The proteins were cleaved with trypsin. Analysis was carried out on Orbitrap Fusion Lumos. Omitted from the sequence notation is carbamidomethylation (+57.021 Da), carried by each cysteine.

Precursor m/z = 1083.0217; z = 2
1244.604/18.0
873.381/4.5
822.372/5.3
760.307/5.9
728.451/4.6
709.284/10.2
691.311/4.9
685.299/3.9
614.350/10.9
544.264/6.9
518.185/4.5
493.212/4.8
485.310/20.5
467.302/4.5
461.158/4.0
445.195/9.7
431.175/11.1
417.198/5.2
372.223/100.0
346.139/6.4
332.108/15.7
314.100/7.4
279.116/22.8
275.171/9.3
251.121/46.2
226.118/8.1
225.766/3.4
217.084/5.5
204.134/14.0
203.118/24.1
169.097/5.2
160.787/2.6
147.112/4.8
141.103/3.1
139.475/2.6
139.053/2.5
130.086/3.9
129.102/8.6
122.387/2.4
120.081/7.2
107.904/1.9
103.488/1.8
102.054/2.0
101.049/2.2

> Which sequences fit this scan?
- FMVDTDIVGCNWLELPAGK (99%)

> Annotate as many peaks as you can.
147.11 = y1 | 204.13 = y2 | 275.17 = y3 | 372.22 = y4 | 485.31 = y5 | 614.35 = y6 | 1244.60 = y11 | 279.12 = b2 | 493.21 = b4 | 709.28 = b6 | 822.37 = b7 | 129.10 = y1-H2O | 130.09 = y1-NH3 | 251.12 = a2 | 141.10 = internal PA-CO | 169.10 = internal PA | 226.12 = internal PAG | 314.10 = internal DTD-H2O | 332.11 = internal DTD | 431.18 = internal VDTD | 445.20 = internal DTDI | 461.16 = internal CNW | 102.05 = immonium E | 120.08 = immonium F

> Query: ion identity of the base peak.
The annotation at m/z 372.223 is y4, which stands for the last 4 residues (PAGK), charge 1+.

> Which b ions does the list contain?
b2, b4, b6 and b7.

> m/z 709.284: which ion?
m/z 709.284 = b6; the first 6 residues (FMVDTD), charge 1+.

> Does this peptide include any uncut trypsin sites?
No, none.